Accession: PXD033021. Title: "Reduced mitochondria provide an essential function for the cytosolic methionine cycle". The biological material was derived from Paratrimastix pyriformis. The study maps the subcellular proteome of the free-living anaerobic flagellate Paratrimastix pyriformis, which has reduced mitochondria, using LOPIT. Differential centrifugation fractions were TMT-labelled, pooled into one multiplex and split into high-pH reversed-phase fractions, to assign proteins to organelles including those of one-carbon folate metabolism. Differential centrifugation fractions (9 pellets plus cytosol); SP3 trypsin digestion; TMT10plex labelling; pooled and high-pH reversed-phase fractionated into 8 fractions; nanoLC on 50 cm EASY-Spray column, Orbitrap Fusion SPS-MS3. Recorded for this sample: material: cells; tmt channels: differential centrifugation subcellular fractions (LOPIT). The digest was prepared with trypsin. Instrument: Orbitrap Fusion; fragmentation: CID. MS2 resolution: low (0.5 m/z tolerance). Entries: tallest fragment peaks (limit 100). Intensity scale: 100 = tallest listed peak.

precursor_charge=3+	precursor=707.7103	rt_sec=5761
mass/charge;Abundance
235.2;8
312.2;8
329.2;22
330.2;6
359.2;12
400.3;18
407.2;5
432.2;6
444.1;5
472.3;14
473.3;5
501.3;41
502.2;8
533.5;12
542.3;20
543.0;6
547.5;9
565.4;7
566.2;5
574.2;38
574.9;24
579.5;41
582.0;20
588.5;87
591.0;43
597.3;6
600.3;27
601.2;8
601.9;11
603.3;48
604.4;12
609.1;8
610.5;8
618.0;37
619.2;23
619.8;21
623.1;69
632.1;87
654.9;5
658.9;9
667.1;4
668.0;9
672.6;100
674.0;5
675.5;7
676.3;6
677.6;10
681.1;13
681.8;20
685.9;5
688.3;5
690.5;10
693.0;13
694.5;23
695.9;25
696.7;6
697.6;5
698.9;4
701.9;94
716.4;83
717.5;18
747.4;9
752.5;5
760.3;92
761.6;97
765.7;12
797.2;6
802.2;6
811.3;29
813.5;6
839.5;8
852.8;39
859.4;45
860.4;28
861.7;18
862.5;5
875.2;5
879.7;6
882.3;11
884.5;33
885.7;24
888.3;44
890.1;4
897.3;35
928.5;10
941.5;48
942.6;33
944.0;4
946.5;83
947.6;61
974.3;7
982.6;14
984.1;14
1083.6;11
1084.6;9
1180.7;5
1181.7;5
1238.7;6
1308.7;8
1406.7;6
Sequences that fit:
#1 (tmt)-EIMLPAGPHSVC(cam)VTAPGR (secure)
Calculated mass: 2120.1074 Da
Error: +0.8 ppm
Explained intensity: 72%
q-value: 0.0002
From protein: Nodal modulator 3 (PAPYR_3891, A0ABQ8UQM5)
Location: 588-605
Protein's organism: Paratrimastix pyriformis
Residues whose order the peaks leave open: P16-R18
Peak assignments: 312.2 (y3-NH3), 329.2 (y3), 359.2 (b1), 400.3 (y4), 472.3 (b2), 473.3 (b2 M+1), 501.3 (y5), 502.2 (y5 M+1), 542.3 (y10^2+), 579.5 (b9-H2O^2+), 588.5 (b9^2+), 591.0 (y11^2+), 600.3 (y6), 601.2 (y6 M+1), 603.3 (b3), 604.4 (b3 M+1), 623.1 (b10-H2O^2+), 632.1 (b10^2+), 654.9 (y13^2+), 672.6 (b11-H2O^2+), 681.8 (b11^2+), 694.5 (y14-H2O^2+), 701.9 (precursor-H2O^3+), 716.4 (b4), 717.5 (b4 M+1), 752.5 (b12-H2O^2+), 760.3 (y7), 761.6 (b12^2+), 811.3 (b13^2+), 813.5 (b5), 859.4 (y8), 860.4 (y8 M+1), 861.7 (b14^2+), 882.3 (y17^2+), 884.5 (b6), 897.3 (b15^2+), 928.5 (y9-H2O), 941.5 (b7), 942.6 (b7 M+1), 946.5 (y9), 947.6 (y9 M+1), 1083.6 (y10), 1084.6 (y10 M+1), 1180.7 (y11), 1308.7 (y13)